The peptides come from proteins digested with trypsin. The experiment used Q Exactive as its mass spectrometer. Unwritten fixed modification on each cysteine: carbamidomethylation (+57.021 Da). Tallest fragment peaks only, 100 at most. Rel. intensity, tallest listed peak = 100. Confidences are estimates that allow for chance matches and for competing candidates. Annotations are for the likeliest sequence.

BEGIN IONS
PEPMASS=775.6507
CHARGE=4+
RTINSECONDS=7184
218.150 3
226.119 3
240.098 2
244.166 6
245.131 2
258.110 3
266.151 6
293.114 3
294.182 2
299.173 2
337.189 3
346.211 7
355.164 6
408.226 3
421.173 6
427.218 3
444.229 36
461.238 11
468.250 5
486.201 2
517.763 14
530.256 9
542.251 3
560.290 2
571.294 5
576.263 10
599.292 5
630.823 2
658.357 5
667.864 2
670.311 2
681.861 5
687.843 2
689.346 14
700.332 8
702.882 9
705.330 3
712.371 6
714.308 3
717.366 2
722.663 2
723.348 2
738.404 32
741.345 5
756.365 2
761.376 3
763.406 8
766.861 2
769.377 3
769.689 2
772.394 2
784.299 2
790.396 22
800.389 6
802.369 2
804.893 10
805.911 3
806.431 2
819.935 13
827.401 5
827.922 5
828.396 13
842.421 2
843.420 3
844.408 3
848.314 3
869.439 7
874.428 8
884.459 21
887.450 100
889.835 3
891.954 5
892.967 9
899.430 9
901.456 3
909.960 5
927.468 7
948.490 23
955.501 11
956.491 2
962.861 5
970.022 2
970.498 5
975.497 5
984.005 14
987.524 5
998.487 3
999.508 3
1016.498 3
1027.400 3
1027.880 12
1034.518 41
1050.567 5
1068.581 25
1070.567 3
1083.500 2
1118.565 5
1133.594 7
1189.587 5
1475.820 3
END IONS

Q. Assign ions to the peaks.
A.
mz,ion
218.150,y2+ +AK
346.211,y3+ +Q
461.238,y4+ +D
576.263,y5+ +D
689.346,y6+ +L
790.396,y7+ +T
887.450,y8+ +P
444.229,y8++
1034.518,y9+ +F
517.763,y9++
1133.594,y10+ +V
1016.498,y19++
468.250,b4+
599.292,b5+ +M
712.371,b6+ +L
827.401,b7+ +D
955.501,b8+ +K
1068.581,b9+ +L
702.882,b13++
1475.820,b14+ +A
738.404,b14++
819.935,b15++ +Y
884.459,b16++ +E
948.490,b17++ +Q
984.005,b18++ +A
772.394,y7-H2O+
869.439,y8-H2O+
1050.567,b9-H2O+
658.357,b12-H2O++
975.497,b18-NH3++
571.294,a5+
226.119,internal PQ
240.098,internal QE-H2O
245.131,internal ML
258.110,internal QE
266.151,internal PPA
293.114,internal YE
299.173,internal QAV
337.189,internal PPAA
355.164,internal PQE
408.226,internal PPAAA
421.173,internal YEQ
427.218,internal PTLD
486.201,internal PQEM
542.251,internal PTLDD
670.311,internal PTLDDQ

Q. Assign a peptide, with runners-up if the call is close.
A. {"IPQEMLDKLPPAAAYEQAVFPTLDDQAK": "99%"}

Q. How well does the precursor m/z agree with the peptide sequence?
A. The m/z should be 775.6481 in theory, so the error is +3.3 ppm.

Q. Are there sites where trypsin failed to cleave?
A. Yes; the enzyme missed 1, after K8.

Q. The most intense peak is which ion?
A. That's y8+ at m/z 887.450, in other words the last 8 residues (PTLDDQAK), charge 1+.